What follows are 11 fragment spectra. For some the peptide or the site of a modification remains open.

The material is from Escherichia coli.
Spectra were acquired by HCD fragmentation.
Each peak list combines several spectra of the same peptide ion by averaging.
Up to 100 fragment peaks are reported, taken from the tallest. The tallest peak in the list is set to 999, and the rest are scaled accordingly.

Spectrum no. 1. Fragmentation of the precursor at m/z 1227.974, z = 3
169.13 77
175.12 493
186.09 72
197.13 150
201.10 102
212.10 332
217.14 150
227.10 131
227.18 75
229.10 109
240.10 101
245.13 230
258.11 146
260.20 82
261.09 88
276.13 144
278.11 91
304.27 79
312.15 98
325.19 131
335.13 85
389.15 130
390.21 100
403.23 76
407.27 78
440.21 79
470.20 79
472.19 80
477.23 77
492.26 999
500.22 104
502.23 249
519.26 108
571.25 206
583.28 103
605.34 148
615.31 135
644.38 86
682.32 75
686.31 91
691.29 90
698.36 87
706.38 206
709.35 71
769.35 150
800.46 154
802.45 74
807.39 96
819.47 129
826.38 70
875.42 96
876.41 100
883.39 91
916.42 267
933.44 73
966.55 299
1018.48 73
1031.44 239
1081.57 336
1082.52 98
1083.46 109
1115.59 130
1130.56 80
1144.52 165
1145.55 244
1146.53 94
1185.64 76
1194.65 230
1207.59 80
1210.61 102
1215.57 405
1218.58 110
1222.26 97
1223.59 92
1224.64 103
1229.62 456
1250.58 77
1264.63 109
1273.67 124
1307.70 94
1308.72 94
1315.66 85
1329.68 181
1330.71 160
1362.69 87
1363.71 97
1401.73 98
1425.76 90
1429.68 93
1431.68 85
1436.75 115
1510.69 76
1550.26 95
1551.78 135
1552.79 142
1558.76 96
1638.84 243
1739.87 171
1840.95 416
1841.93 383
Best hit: AAVAFLGTAIDAGHTN(deam)VLALQSSAAGSATN(deam)VGVQILDR
Chance of being right: 60%
Explained peaks: 175.12 [y1], 403.23 [y3], 644.38 [y5], 800.46 [y7], 802.45 [b9], 1115.59 [y10], 1185.64 [y24-NH3^2], 1222.26 [precursor-NH3^3], 1273.67 [y12], 1330.71 [y13], 1401.73 [y14]

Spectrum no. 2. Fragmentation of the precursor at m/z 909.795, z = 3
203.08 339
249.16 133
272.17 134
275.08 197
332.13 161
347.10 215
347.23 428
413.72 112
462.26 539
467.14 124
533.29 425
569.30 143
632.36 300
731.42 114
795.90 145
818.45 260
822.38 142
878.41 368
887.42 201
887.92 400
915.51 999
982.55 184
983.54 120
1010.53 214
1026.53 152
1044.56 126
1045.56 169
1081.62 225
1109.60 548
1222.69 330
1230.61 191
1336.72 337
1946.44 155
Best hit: AMEAPLRQIVLN(deam)C(cam)GEEPSVVAN(deam)TVK
Chance of being right: 99%
Matched intensity: 70%; Residues whose order the peaks leave open: A1-M2, A4-I9, N12-C13, G14-E15, T23-K25
Explained peaks: 203.08 [b2], 332.13 [b3], 347.10 [internal C(cam)GE], 347.23 [y3], 462.26 [y4], 533.29 [y5], 569.30 [internal PSVVAN(deam)], 632.36 [y6], 731.42 [y7], 818.45 [y8], 915.51 [y9], 982.55 [a9], 983.54 [a9+i], 1010.53 [b9], 1026.53 [y10-H2O], 1044.56 [y10], 1081.62 [a10], 1109.60 [b10], 1222.69 [b11], 1230.61 [y12]

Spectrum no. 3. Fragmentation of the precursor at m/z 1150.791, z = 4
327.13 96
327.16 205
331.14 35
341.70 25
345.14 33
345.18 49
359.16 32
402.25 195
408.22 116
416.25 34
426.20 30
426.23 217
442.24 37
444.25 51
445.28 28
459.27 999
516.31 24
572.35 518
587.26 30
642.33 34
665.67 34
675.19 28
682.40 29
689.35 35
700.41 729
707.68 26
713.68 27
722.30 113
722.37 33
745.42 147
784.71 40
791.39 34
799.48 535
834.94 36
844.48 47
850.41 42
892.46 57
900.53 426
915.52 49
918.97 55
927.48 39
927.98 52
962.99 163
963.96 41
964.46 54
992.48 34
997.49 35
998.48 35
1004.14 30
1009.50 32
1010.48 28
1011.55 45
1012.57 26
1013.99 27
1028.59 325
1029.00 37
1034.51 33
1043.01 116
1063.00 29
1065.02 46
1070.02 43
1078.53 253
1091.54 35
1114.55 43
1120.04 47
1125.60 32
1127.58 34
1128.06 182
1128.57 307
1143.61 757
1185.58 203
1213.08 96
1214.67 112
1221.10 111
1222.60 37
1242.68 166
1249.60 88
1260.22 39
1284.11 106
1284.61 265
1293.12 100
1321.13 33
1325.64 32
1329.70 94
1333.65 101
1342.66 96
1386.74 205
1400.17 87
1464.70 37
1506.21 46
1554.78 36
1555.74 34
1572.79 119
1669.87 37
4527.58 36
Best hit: AALAETT(ph)PT(ph)TVN(deam)GGTVHFKGEVVNAAC(cam)AVDAGSVDQTVQLGQVR
Chance of being right: 30%
Next best: AALAET(ph)T(ph)PTTVNGGTVHFKGEVVN(deam)AAC(cam)AVDAGSVDQTVQLGQVR (10%); AALAETT(ph)PTTVNGGT(ph)VHFKGEVVN(deam)AAC(cam)AVDAGSVDQTVQLGQVR (10%); AALAETT(ph)PTT(ph)VNGGTVHFKGEVVN(deam)AAC(cam)AVDAGSVDQTVQLGQVR (10%)
Positional isomers that this scan does not fully resolve.
Explained peaks under the best match: 327.13 [internal DQT-H2O], 331.14 [internal C(cam)AV], 345.14 [internal DQT], 359.16 [internal GSVD], 402.25 [y3], 442.24 [y4-NH3], 459.27 [y4], 572.35 [y5], 700.41 [y6], 799.48 [y7], 900.53 [y8], 1011.55 [y9-NH3], 1012.57 [y9-NH3+i], 1028.59 [y9], 1125.60 [y10-H2O], 1143.61 [y10], 1242.68 [y11], 1329.70 [y12], 1386.74 [y13], 1554.78 [y15-H2O], 1572.79 [y15]

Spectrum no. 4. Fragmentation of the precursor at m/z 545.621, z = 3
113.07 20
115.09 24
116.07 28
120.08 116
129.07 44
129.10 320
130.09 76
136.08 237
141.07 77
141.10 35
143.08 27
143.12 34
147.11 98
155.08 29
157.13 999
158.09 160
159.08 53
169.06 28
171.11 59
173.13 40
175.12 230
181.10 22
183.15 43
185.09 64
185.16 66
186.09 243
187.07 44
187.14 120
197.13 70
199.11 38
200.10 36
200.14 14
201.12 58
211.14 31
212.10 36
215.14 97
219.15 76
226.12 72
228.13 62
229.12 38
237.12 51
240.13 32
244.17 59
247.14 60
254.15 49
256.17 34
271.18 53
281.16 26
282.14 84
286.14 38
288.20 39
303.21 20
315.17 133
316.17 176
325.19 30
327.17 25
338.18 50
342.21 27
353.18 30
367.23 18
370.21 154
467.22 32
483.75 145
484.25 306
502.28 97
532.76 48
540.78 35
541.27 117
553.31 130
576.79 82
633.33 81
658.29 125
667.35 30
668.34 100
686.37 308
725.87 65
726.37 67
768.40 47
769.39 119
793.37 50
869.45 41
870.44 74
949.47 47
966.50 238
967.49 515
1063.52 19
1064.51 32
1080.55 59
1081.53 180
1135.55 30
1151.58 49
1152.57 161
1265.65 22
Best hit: AINALANPTTN(deam)SYKR
Chance of being right: 85%
Next best: AINALAN(deam)PTTNSYKR (15%)
Positional isomers that this scan does not fully resolve.
Matched intensity: 49%; Residues whose order the peaks leave open: A1-I2, N3-A4, S12-Y13
Explained peaks under the best match: 136.08 [imm Y], 157.13 [a2], 158.09 [y1-NH3], 171.11 [internal PT-CO], 175.12 [y1], 181.10 [internal PT-H2O], 186.09 [internal NA], 199.11 [internal PT], 200.14 [internal IN-CO], 212.10 [internal NP], 228.13 [internal IN], 256.17 [internal ALA], 271.18 [a3], 281.16 [b3-H2O], 282.14 [b3-NH3], 303.21 [y2], 342.21 [a4], 353.18 [b4-NH3], 370.21 [b4], 484.25 [y8^2], 532.76 [y9-NH3^2], 541.27 [y9^2], 553.31 [y4], 576.79 [y10^2], 633.33 [y11^2], 668.34 [y5], 725.87 [y13^2], 726.37 [y13^2+i], 769.39 [y6], 870.44 [y7], 949.47 [y8-H2O], 1063.52 [y9-H2O], 1081.53 [y9], 1135.55 [y10-NH3], 1151.58 [b12-H2O], 1152.57 [y10], 1265.65 [y11]

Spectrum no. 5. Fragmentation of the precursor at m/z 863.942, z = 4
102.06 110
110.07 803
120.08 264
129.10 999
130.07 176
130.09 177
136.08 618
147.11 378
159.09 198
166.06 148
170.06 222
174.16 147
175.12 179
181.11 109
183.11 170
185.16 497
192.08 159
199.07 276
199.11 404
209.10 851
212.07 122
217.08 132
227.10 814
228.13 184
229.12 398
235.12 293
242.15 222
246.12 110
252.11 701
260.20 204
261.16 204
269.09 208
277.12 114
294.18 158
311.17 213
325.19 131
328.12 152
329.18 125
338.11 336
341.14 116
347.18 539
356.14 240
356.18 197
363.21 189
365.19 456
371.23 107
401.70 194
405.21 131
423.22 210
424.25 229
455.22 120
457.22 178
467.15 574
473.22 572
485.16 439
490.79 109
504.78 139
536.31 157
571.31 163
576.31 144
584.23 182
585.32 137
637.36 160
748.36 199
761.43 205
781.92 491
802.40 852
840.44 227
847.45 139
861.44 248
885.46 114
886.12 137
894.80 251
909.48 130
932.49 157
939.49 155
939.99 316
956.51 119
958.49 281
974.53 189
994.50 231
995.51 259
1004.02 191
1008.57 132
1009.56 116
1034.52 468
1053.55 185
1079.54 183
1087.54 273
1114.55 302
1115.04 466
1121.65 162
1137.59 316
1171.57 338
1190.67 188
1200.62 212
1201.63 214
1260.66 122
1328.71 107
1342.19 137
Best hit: AHFTKPNIVIKPNANSRPTGDTTGYLAN(deam)PEEV
Chance of being right: 30%
Next best: AHFTKPNIVIKPN(deam)ANSRPTGDTTGYLANPEEV (30%); AHFTKPNIVIKPNAN(deam)SRPTGDTTGYLANPEEV (30%)
Positional isomers that this scan does not fully resolve.
Explained peaks under the best match: 102.06 [imm E], 110.07 [imm H], 120.08 [imm F], 136.08 [imm Y], 181.11 [a2], 209.10 [b2], 228.13 [b6^3], 229.12 [b4^2], 356.18 [b3], 455.22 [y4-H2O], 457.22 [b4], 473.22 [y4], 504.78 [b9^2], 585.32 [b5], 909.48 [b8], 1008.57 [b9], 1009.56 [b9+i], 1121.65 [b10]

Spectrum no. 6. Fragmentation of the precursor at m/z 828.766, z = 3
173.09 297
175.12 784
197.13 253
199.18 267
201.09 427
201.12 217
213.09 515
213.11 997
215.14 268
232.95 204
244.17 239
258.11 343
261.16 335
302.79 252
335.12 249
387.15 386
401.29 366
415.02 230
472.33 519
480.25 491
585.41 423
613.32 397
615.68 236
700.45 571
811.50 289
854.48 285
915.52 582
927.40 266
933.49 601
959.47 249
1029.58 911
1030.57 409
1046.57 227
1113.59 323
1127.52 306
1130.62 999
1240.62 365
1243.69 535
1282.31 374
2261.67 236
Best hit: AEGEILLDGDN(deam)ILTNSQDIALLR
Chance of being right: 98%
Matched intensity: 52%; Residues whose order the peaks leave open: A1-E2, L7-I12, S16-Q17
Explained peaks: 173.09 [a2], 175.12 [y1], 197.13 [internal LT-H2O], 201.09 [b2], 215.14 [internal LT], 258.11 [b3], 387.15 [b4], 401.29 [y3], 472.33 [y4], 585.41 [y5], 613.32 [b6], 700.45 [y6], 915.52 [y8], 1029.58 [y9], 1113.59 [y10-NH3], 1130.62 [y10], 1243.69 [y11]

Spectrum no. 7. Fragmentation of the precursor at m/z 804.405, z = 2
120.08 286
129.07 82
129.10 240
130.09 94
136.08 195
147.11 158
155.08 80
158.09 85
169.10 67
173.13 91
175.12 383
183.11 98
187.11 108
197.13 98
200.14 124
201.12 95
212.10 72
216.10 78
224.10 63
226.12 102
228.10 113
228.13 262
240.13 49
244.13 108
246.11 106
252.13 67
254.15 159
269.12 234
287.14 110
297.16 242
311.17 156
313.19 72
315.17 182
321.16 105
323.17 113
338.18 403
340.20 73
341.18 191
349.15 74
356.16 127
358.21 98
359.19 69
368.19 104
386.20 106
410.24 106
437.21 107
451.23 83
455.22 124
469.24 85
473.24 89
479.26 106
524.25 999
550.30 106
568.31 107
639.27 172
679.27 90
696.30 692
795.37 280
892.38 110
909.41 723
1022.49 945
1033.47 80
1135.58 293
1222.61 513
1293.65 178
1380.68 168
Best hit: AGVSASIINVGN(deam)GEYR
Chance of being right: 99%
Matched intensity: 72%; Residues whose order the peaks leave open: A1-G2, G13-E14
Explained peaks: 129.07 [b2], 136.08 [imm Y], 158.09 [y1-NH3], 169.10 [internal VS-H2O], 173.13 [internal SI-CO], 175.12 [y1], 183.11 [internal SI-H2O], 187.11 [internal VS], 200.14 [a3], 201.12 [internal SI], 226.12 [internal GVS-H2O], 228.10 [internal SAS-H2O], 228.13 [b3], 244.13 [internal GVS], 246.11 [internal SAS], 297.16 [b4-H2O], 315.17 [b4], 321.16 [y2-NH3], 338.18 [y2], 358.21 [a5], 359.19 [internal SASI], 368.19 [b5-H2O], 386.20 [b5], 455.22 [b6-H2O], 473.24 [b6], 524.25 [y4], 639.27 [y5], 679.27 [y6-NH3], 696.30 [y6], 795.37 [y7], 892.38 [y8-NH3], 909.41 [y8], 1022.49 [y9], 1135.58 [y10], 1222.61 [y11], 1293.65 [y12], 1380.68 [y13]

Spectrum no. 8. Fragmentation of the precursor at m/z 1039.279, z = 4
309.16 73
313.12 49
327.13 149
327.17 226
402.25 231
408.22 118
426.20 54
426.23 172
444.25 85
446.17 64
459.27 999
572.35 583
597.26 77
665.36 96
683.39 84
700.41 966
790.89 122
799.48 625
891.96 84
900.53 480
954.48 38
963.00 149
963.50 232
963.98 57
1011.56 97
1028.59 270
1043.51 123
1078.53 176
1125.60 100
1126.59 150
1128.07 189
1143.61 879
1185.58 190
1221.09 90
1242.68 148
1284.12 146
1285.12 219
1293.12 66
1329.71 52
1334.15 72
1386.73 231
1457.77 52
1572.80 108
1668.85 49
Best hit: AALAAATTVN(deam)GGTVHFKGEVVNAAC(cam)AVDAGSVDQTVQLGQVR
Chance of being right: 75%
Next best: AALAAATTVNGGTVHFKGEVVN(deam)AAC(cam)AVDAGSVDQTVQLGQVR (15%)
Positional isomers that this scan does not fully resolve.
Explained peaks under the best match: 402.25 [y3], 446.17 [internal C(cam)AVD], 459.27 [y4], 572.35 [y5], 665.36 [y12^2], 683.39 [y6-NH3], 700.41 [y6], 799.48 [y7], 900.53 [y8], 1011.56 [y9-NH3], 1028.59 [y9], 1125.60 [y10-H2O], 1126.59 [b24^2], 1143.61 [y10], 1242.68 [y11], 1329.71 [y12], 1386.73 [y13], 1457.77 [y14], 1572.80 [y15]

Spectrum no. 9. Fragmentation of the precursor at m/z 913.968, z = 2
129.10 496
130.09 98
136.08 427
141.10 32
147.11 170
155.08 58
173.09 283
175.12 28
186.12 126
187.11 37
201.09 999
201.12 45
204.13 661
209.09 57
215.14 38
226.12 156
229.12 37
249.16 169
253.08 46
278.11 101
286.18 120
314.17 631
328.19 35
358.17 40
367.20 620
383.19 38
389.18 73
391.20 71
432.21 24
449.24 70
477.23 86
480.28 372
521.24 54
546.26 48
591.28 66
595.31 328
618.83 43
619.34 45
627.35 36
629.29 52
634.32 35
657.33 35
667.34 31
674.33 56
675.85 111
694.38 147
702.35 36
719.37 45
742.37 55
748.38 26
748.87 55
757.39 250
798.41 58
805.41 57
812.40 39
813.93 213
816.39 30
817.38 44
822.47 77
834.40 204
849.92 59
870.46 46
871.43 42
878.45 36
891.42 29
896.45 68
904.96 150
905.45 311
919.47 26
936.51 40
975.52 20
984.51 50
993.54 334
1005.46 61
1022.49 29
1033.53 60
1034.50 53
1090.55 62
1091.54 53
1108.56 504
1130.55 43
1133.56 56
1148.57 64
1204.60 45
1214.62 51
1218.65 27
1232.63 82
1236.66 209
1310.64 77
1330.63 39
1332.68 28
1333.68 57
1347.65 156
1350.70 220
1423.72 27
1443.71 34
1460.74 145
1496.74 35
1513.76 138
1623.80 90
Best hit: AEIYNKDGNKVDLYGK
Chance of being right: 99%
Matched intensity: 86%; Residues whose order the peaks leave open: none
Explained peaks: 129.10 [y1-H2O], 130.09 [y1-NH3], 136.08 [imm Y], 147.11 [y1], 173.09 [a2], 186.12 [y2-H2O], 187.11 [y2-NH3], 201.09 [b2], 201.12 [internal DL-CO], 204.13 [y2], 229.12 [internal DL], 278.11 [internal YN], 286.18 [a3], 314.17 [b3], 328.19 [internal VDL], 358.17 [internal NKD], 367.20 [y3], 391.20 [internal IYN], 449.24 [a4], 477.23 [b4], 480.28 [y4], 521.24 [internal YNKD], 591.28 [b5], 595.31 [y5], 618.83 [y11^2], 619.34 [y11^2+i], 667.34 [y12-NH3^2], 674.33 [b12^2], 675.85 [y12^2], 694.38 [y6], 702.35 [b6-NH3], 719.37 [b6], 748.38 [y13-H2O^2], 748.87 [y13-NH3^2], 757.39 [y13^2], 805.41 [y14-NH3^2], 812.40 [b14^2], 813.93 [y14^2], 816.39 [b7-H2O], 817.38 [b7-NH3], 822.47 [y7], 834.40 [b7], 878.45 [y15^2], 891.42 [b8], 904.96 [precursor-H2O^2], 905.45 [precursor-NH3^2], 936.51 [y8], 975.52 [y9-H2O], 993.54 [y9], 1005.46 [b9], 1090.55 [y10-H2O], 1091.54 [y10-NH3], 1108.56 [y10], 1133.56 [b10], 1214.62 [b11-H2O], 1218.65 [y11-H2O], 1232.63 [b11], 1236.66 [y11], 1330.63 [b12-NH3], 1332.68 [y12-H2O], 1333.68 [y12-NH3], 1347.65 [b12], 1350.70 [y12], 1443.71 [b13-NH3], 1460.74 [b13], 1496.74 [y13-NH3], 1513.76 [y13], 1623.80 [b14]

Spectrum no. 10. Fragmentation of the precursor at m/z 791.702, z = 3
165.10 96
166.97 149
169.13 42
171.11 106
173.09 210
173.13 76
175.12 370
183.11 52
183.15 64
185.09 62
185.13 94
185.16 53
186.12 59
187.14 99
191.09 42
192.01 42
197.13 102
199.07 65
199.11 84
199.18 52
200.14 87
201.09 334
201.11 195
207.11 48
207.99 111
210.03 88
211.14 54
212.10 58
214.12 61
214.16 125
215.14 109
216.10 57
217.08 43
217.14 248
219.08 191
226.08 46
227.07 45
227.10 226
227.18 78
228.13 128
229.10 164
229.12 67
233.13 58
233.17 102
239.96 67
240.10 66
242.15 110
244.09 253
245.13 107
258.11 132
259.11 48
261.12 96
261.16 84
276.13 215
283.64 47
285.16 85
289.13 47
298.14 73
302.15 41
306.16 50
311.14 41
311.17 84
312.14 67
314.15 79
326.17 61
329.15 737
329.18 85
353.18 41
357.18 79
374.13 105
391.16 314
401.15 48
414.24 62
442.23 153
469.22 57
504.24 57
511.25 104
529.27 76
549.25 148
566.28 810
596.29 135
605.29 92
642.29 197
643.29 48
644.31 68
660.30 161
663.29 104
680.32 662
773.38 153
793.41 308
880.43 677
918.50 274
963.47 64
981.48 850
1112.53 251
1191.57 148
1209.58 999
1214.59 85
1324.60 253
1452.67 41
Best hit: AEQISMIFQ(deam)DPMTSLNPYMR
Chance of being right: 99%
Matched intensity: 71%; Residues whose order the peaks leave open: A1-E2, S5-M6, F8-Q9
Explained peaks: 173.09 [a2], 175.12 [y1], 191.09 [internal SM-CO], 200.14 [internal LN-CO], 201.09 [b2], 201.11 [internal PM-CO], 212.10 [internal NP], 214.16 [internal QI-CO], 217.14 [internal MI-CO], 219.08 [internal SM], 228.13 [internal LN], 229.10 [internal PM], 233.13 [internal PY-CO], 233.17 [internal IF-CO], 240.10 [internal EQ-H2O], 242.15 [internal QI], 245.13 [internal MI], 258.11 [internal EQ], 259.11 [internal EQ+i], 261.12 [internal PY], 261.16 [internal IF], 283.64 [y4^2], 289.13 [y2-NH3], 306.16 [y2], 311.14 [b3-H2O], 311.17 [internal QIS-H2O], 329.15 [b3], 329.18 [internal QIS], 414.24 [a4], 442.23 [b4], 469.22 [y3], 511.25 [b5-H2O], 549.25 [y4-NH3], 566.28 [y4], 596.29 [y10-H2O^2], 605.29 [y10^2], 642.29 [b6-H2O], 643.29 [b6-H2O+i], 644.31 [internal PMTSLN], 660.30 [b6], 663.29 [y5-NH3], 680.32 [y5], 773.38 [b7], 793.41 [y6], 880.43 [y7], 963.47 [y8-H2O], 981.48 [y8], 1112.53 [y9], 1191.57 [y10-H2O], 1209.58 [y10], 1324.60 [y11]

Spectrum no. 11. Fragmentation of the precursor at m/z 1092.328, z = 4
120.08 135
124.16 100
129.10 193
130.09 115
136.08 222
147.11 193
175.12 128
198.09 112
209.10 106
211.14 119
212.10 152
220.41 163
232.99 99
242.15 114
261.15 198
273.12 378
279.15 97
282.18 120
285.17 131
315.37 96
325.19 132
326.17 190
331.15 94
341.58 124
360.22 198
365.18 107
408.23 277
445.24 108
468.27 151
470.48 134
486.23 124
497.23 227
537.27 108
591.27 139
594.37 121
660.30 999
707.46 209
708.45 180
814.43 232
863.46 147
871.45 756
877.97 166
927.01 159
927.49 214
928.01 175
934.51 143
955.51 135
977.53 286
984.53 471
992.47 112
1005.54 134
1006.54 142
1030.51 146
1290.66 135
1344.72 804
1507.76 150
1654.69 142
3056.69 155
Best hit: AGRPVLISTGDKDMAQLVTPN(deam)ITLIN(deam)TMTNTILGPEEVVNK
Chance of being right: 30%
Next best: AGRPVLISTGDKDMAQLVTPN(deam)ITLINTMTN(deam)TILGPEEVVNK (30%); AGRPVLISTGDKDMAQLVTPNITLIN(deam)TMTN(deam)TILGPEEVVNK (30%)
Positional isomers that this scan does not fully resolve.
Explained peaks under the best match: 129.10 [y1-H2O], 130.09 [y1-NH3], 147.11 [y1], 261.15 [y2], 285.17 [b3], 326.17 [internal PN(deam)I], 331.15 [internal MAQ], 360.22 [y3], 365.18 [b4-NH3], 468.27 [b10-NH3^2], 594.37 [b6], 707.46 [b7], 708.45 [b7+i], 814.43 [y7], 871.45 [y8], 927.01 [b18^2], 977.53 [b19^2], 984.53 [y9]